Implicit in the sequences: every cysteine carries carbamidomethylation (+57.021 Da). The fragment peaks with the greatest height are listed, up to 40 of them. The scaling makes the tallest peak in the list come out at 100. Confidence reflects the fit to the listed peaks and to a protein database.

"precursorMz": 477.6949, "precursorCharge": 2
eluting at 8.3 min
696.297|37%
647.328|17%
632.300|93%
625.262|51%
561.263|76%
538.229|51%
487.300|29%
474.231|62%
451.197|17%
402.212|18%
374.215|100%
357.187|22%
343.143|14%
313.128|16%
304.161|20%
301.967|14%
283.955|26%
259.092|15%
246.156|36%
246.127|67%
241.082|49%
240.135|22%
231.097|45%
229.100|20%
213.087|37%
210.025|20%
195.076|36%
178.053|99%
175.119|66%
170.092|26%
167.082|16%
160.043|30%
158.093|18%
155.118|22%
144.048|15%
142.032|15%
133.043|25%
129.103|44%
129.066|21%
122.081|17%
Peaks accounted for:
175.119,y(1)+
304.161,y(2)+
451.197,y(3)+
538.229,y(4)+
625.262,y(5)+
696.297,y(6)+
259.092,b(2)+
158.093,y(1)-NH3+
474.231,y(4)-CH4SO+
561.263,y(5)-CH4SO+
632.300,y(6)-CH4SO+
241.082,b(2)-H2O+
231.097,a(2)+
Top hit: EEASSM(+15.99)ER (confidence 0.99)
Chemical formula: C35H59N11O18S; Calculated mass: 953.3760 Da; Share of listed intensity explained: 42%; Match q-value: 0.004; Source protein: Major urinary protein 20 (Mup20, Q5FW60); Protein positions: 20-27; Taxon: Mus musculus; Specificity: one end was not made by the enzyme

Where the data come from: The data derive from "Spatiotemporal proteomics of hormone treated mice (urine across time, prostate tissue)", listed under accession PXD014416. Sampled organism(s): Mus musculus. Urine: 3 kDa filter, urea in-solution trypsin digestion, C18 desalting. Prostate: SDS/deoxycholate homogenization, 30 kDa filter-aided trypsin digestion, SCX and C18 cleanup. NanoLC C18, Q Exactive HF, top-15 DDA HCD, label-free. Conditions of this sample: material: urine; treatment: untreated (before hormone pellet); time: 0 weeks. Proteins were digested with trypsin. The spectra were recorded with HCD fragmentation.